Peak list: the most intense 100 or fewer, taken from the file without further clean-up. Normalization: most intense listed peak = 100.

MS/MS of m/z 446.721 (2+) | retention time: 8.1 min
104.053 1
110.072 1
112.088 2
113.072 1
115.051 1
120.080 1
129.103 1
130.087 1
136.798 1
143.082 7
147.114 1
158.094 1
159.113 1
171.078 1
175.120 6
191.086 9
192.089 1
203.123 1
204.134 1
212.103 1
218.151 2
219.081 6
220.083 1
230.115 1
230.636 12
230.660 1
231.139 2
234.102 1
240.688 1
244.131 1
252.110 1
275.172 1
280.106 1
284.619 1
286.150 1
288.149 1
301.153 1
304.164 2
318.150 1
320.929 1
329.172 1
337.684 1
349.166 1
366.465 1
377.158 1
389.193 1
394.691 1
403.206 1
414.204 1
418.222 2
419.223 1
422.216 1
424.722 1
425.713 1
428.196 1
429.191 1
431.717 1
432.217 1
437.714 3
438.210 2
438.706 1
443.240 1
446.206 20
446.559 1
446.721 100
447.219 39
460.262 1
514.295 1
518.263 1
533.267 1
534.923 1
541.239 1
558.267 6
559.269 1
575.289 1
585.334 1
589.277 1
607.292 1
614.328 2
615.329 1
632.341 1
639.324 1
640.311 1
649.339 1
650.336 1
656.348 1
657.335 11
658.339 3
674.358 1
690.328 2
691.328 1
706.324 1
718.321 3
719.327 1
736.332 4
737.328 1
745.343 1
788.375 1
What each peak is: 104.053 (immonium M) | 112.088 (immonium R-NH3) | 158.094 (y1-NH3+) | 175.120 (y1+) | 191.086 (a2+) | 192.089 (a2+ isotope) | 219.081 (b2+) | 220.083 (b2+ isotope) | 286.150 (y2-H2O+) | 288.149 (y4++) | 304.164 (y2+) | 318.150 (b3+) | 329.172 (y5-NH3++) | 337.684 (y5++) | 394.691 (y6-NH3++) | 403.206 (y6++) | 437.714 (precursor-H2O++) | 438.210 (precursor-NH3++) | 443.240 (y3-NH3+) | 446.721 (precursor++) | 447.219 (precursor++ isotope) | 460.262 (y3+) | 558.267 (y4-NH3+) | 559.269 (y4-NH3+ isotope) | 575.289 (y4+) | 589.277 (b5+) | 656.348 (y5-H2O+) | 657.335 (y5-NH3+) | 658.339 (y5-NH3+ isotope) | 674.358 (y5+) | 690.328 (a6+) | 691.328 (a6+ isotope) | 718.321 (b6+) | 719.327 (b6+ isotope) | 788.375 (y6-NH3+)
Ranked matches:
1) SMVDRER, very strong, 99%
PTMs: none | Explained intensity: 72% | Cleavages seen: 6 of 6 | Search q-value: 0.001 | Precursor neutral mass: 891.427 Da | Stretches of unproven order: none

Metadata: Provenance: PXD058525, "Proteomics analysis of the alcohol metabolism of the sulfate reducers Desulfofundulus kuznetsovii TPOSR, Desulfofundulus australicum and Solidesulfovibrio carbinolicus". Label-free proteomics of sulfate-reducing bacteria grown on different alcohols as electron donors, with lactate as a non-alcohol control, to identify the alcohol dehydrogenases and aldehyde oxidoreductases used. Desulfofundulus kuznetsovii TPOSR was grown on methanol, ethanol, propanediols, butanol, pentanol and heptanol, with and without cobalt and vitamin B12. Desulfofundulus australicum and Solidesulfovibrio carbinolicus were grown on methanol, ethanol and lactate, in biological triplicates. Digested with trypsin. Instrument: Orbitrap Exploris 480 (fragmentation by HCD).